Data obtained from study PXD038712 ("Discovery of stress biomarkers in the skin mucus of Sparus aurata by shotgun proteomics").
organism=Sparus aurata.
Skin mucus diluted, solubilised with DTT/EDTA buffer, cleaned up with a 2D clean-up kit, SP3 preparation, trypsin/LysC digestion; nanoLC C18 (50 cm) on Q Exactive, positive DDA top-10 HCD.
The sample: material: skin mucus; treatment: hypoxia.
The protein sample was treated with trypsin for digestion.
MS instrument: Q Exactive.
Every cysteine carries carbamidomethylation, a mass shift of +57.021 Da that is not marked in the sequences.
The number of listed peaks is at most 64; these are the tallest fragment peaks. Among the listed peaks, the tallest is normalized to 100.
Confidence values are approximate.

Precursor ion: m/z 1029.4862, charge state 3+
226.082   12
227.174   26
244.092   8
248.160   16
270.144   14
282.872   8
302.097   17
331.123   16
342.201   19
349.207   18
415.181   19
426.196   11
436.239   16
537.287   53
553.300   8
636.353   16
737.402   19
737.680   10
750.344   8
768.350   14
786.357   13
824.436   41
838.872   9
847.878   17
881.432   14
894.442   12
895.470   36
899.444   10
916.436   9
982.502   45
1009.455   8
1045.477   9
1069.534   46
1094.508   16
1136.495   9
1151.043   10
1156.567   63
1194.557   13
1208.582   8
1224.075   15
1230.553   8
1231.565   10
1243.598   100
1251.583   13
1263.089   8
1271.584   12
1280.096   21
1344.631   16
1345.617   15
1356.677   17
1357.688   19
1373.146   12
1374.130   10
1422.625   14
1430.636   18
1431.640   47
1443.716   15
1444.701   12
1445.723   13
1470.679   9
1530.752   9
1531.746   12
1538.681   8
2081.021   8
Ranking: no confident match
Observed mass: 3085.437 Da